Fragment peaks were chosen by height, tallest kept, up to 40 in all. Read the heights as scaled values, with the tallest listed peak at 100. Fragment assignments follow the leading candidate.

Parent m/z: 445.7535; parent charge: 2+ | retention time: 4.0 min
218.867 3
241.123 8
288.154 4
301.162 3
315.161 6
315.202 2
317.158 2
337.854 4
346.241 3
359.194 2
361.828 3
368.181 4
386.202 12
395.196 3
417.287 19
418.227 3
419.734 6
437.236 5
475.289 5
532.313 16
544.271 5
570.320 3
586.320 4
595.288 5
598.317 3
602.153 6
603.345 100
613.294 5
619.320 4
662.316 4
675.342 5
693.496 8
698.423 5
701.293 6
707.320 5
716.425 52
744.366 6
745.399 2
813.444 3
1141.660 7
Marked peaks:
y3 346.241
y4 417.287
y5 532.313
y6 603.345
y7 716.425
b3 288.154
b4 359.194
y6-NH3 586.320
y7-H2O 698.423
precursor-NH3^2+ 437.236
int. ADAK 386.202
Proposed peptide: SSLADAKAK (prob. 99%)
Modified residues: none
Theoretical neutral mass: 889.4869 Da
Intensity explained: 63%

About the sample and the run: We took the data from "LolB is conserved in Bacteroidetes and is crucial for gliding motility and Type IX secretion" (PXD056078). The sample under study is from Flavobacterium johnsoniae. The sample was digested using trypsin. Instrument | timsTOF Pro.